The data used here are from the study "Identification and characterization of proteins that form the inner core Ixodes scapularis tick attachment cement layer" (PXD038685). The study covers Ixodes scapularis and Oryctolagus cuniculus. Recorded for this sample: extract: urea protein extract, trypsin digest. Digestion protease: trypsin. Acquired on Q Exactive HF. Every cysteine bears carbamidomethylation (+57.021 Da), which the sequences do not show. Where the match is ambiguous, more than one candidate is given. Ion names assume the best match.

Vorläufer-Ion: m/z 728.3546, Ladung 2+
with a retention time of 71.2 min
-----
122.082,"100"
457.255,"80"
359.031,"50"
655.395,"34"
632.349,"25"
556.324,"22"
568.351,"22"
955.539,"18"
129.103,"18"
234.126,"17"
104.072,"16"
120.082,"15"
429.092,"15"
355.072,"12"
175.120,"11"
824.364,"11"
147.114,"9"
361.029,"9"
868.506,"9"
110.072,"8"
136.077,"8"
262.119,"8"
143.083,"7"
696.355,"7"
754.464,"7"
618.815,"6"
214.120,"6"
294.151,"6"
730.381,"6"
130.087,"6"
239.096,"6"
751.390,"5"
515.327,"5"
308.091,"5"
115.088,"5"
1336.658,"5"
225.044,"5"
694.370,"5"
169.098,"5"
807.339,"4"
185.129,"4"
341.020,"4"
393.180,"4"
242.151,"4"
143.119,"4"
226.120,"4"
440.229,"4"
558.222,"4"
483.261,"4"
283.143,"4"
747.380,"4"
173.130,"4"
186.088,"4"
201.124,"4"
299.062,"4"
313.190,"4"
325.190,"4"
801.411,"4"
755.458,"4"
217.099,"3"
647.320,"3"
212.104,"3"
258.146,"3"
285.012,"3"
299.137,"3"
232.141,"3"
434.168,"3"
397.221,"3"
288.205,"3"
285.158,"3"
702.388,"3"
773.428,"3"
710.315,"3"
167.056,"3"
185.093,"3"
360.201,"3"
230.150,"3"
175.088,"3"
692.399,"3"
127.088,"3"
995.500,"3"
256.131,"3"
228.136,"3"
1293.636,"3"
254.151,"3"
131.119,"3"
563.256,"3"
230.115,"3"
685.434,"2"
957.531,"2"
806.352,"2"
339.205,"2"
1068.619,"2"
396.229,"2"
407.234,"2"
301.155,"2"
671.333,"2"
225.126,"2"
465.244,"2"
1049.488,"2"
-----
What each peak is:
147.114	y1 +K
294.151	y2 +M(+15.99)
407.234	y3 +L
632.349	y6 +PGA
747.380	y7 +D
671.333	y12^2
262.119	b2 +NF
434.168	b4 +GD
824.364	b7 +FKD
1049.488	b10 +PGA
129.103	y1-H2O
130.087	y1-NH3
230.150	y2-CH4SO
568.351	y6-CH4SO
806.352	b7-H2O
807.339	b7-NH3
234.126	a2
696.355	p-CH4SO^2
120.082	immonium F
Proposed peptide: NFGDFKDPGALM(+15.99)K
Match confidence: 0.90
Theoretical neutral mass: 1454.6864 Da; Error: +5.7 ppm; Explained intensity: 21%; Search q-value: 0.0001; Species: Ixodes scapularis; Measured neutral mass: 1454.695 Da; Residues whose order the peaks leave open: G3-D4, F5-K6, P8-A10
Likely also present: AAASSLSNVVVPGAGR, 2+, precursor 728.41. Ions: b2 143.083, y1 175.120, b3 214.120, y2 232.141, b4 301.155, y4 360.201, y5 457.255, y6 556.324, y7 655.395, y8 754.464, b9 801.411, y9 868.506, y10 955.539, y11 1068.619